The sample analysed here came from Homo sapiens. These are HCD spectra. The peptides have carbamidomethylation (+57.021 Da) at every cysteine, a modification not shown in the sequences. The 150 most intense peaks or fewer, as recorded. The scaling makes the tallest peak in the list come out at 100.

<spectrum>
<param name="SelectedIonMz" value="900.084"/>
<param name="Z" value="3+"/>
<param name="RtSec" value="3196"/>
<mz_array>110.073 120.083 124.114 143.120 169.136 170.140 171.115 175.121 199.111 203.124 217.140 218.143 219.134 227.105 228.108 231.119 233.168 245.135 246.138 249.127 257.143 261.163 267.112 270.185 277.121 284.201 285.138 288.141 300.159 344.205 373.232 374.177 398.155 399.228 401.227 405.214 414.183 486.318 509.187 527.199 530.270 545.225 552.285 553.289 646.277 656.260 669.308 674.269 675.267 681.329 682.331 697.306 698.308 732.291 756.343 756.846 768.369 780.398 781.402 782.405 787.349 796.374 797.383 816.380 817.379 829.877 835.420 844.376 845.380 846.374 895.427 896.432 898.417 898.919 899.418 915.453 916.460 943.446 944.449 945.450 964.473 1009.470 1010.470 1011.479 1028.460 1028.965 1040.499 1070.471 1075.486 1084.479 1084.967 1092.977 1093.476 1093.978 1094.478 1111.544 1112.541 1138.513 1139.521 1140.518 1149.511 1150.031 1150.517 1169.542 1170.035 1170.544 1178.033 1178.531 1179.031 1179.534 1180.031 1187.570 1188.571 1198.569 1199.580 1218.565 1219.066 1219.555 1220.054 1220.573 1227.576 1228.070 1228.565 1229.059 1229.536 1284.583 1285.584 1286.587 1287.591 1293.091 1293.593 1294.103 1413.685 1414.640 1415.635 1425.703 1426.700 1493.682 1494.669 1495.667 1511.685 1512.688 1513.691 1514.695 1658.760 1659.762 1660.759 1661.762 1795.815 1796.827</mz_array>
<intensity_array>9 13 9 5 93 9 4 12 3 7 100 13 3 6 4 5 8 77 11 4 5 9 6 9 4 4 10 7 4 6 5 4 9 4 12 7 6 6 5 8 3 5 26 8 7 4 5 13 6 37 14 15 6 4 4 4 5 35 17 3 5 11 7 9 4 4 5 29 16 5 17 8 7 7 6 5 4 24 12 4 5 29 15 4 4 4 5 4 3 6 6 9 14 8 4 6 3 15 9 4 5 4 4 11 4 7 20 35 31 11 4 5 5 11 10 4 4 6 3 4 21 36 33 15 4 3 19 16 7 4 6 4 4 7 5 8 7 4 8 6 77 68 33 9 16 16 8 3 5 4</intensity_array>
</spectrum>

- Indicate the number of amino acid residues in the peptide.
  22 residues long.

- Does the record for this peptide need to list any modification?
  None to report.

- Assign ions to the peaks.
  immonium H at 110.073, immonium F at 120.083, int(GI-CO) at 143.120, int(GI) at 171.115, y1 at 175.121, int(PE-CO) at 199.111, int(MV-CO) at 203.124, a2 at 217.140, a2 iso1 at 218.143, int(PE) at 227.105, int(MV) at 231.119, b2 at 245.135, b2 iso1 at 246.138, int(FT) at 249.127, int(HF-CO) at 257.143, int(EH) at 267.112, int(VGI) at 270.185, int(EF) at 277.121, int(HF) at 285.138, int(MVG) at 288.141, int(GIE) at 300.159, b3 at 344.205, a4 at 373.232, int(IEM) at 374.177, int(MEH) at 398.155, int(VGIE) at 399.228, b4 at 401.227, y3 at 405.214, int(EHF) at 414.183, int(EMEH) at 527.199, int(MEHF) at 545.225, y4 at 552.285, y4 iso1 at 553.289, y5 at 681.329, y5 iso1 at 682.331, int(PEFEND) at 732.291, y12 2+ at 756.343, y12 2+ iso1 at 756.846, y6 at 780.398, y6 iso1 at 781.402, y6 iso2 at 782.405, y13 2+ at 829.877, y7 at 895.427, y7 iso1 at 896.432, y14 2+ at 898.417, y14 2+ iso1 at 898.919, y14 2+ iso2 at 899.418, y8 at 1009.470, y8 iso1 at 1010.470, y8 iso2 at 1011.479, y16 2+ at 1028.460, y16 2+ iso1 at 1028.965, b9 at 1040.499, y17 2+ at 1092.977, y17 2+ iso1 at 1093.476, y17 2+ iso2 at 1093.978, y17 2+ iso3 at 1094.478, y9 at 1138.513, y9 iso1 at 1139.521, y9 iso2 at 1140.518, y18 2+ at 1149.511, y19 2+ at 1178.033, y19 2+ iso1 at 1178.531, y19 2+ iso2 at 1179.031, y19 2+ iso3 at 1179.534, b10 at 1187.570, b10 iso1 at 1188.571, y20-H2O 2+ at 1218.565, y20-H2O 2+ iso1 at 1219.066, y20 2+ at 1227.576, y20 2+ iso1 at 1228.070, y20 2+ iso2 at 1228.565, y20 2+ iso3 at 1229.059, y21-NH3 2+ at 1284.583, y10 at 1285.584, y10 iso1 at 1286.587, y10 iso2 at 1287.591, y21 2+ at 1293.091, y21 2+ iso1 at 1293.593, y21 2+ iso2 at 1294.103, b12 at 1413.685, y11 at 1414.640, y11 iso1 at 1415.635, y12-H2O at 1493.682, y12-NH3 at 1494.669, y12-NH3 iso1 at 1495.667, y12 at 1511.685, y12 iso1 at 1512.688, y12 iso2 at 1513.691, y12 iso3 at 1514.695, y13 at 1658.760, y13 iso1 at 1659.762, y13 iso2 at 1660.759, y13 iso3 at 1661.762, y14 at 1795.815, y14 iso1 at 1796.827

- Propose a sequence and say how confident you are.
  {"LMVGIEMEHFPEFENDVEFTER": 0.99}

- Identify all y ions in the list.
  y1, y3, y4, y5, y6, y7, y8, y9, y10, y11, y12, y13, y14, y16, y17, y18, y19, y20 and y21.

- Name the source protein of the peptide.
  Tyrosine aminotransferase (TAT, P17735), residues 374 to 395.

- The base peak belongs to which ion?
  Peak m/z 217.140 -> a2: the first 2 residues (LM), charge 1+, minus CO.